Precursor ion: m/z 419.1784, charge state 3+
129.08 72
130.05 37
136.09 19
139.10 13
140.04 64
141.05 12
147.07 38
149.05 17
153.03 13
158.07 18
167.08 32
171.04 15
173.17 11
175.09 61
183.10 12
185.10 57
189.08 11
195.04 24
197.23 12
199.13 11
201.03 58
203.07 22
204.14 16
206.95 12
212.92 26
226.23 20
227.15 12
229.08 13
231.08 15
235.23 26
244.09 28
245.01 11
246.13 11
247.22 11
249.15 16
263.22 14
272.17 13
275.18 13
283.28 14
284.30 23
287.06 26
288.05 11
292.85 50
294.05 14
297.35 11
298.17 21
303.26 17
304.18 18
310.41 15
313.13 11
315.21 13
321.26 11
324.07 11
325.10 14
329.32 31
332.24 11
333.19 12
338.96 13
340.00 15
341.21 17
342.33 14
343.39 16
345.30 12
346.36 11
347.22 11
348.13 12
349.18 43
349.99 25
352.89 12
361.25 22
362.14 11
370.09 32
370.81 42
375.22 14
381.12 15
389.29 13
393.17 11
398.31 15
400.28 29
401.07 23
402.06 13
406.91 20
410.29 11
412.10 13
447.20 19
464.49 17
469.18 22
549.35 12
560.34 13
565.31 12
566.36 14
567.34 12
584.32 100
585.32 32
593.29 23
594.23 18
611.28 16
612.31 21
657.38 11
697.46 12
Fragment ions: 175.09 y1, 303.26 y2, 400.28 y3, 398.31 y6^2+, 231.08 b2, 345.30 b6^2+, 292.85 y5-H3PO4^2+
Top hit: ETDDIDS(+79.97)PKR
Confidence: 0.99
Molecular formula: C47H79N14O24P; Calculated monoisotopic mass: 1254.5129 Da; Intensity explained: 10%; Bonds covered: 6 of 9; Protein: LIM and calponin homology domains-containing protein 1 (Limch1, Q3UH68); Protein's organism: Mus musculus; Neutral mass: 1254.513 Da; Residues the ladder does not order: E1-T2, I5-D6

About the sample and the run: The sample was taken from Mus musculus. Measurements were performed with Orbitrap Fusion Lumos as the instrument. MS2 resolution: low (0.5 m/z tolerance).